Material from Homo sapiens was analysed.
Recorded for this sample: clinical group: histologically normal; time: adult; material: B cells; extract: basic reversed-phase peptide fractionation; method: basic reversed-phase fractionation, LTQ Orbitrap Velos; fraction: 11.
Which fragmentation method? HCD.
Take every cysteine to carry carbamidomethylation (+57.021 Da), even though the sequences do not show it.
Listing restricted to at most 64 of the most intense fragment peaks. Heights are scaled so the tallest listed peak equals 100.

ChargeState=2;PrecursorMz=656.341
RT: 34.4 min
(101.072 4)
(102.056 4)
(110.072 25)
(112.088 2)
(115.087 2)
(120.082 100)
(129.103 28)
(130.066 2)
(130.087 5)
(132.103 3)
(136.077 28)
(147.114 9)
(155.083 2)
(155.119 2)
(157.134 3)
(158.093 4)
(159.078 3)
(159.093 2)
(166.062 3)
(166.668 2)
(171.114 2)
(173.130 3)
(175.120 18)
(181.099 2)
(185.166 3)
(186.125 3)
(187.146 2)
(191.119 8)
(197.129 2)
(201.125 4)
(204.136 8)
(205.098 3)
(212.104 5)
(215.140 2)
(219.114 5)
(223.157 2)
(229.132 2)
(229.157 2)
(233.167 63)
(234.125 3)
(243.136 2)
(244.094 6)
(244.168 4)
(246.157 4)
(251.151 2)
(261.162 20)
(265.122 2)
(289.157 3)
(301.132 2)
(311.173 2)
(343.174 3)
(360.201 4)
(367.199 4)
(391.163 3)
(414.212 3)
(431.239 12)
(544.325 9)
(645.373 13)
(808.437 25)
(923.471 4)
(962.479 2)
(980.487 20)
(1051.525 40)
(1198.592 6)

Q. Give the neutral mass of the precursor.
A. Taking the proton mass 1.00728 off the m/z and then multiplying by 2 gives 1310.667 Da.

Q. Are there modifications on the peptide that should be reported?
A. The answer is no.

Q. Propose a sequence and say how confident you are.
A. LFAGDYTIANAR
Conf.: high, 99%

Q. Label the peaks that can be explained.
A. 112.088 [R-NH3 immonium]; 120.082 [F immonium]; 136.077 [Y immonium]; 158.093 [y1-NH3]; 175.120 [y1]; 187.146 [TI-CO internal]; 191.119 [FA-CO internal]; 197.129 [TI-H2O internal]; 215.140 [TI internal]; 219.114 [FA internal]; 229.132 [y2-NH3]; 233.167 [a2]; 244.094 [AGD internal]; 246.157 [y2]; 261.162 [b2]; 265.122 [YT internal]; 343.174 [y3-NH3]; 360.201 [y3]; 391.163 [FAGD internal]; 414.212 [y4-NH3]; 431.239 [y4]; 544.325 [y5]; 645.373 [y6]; 808.437 [y7]; 923.471 [y8]; 962.479 [y9-H2O]; 980.487 [y9]; 1051.525 [y10]; 1198.592 [y11]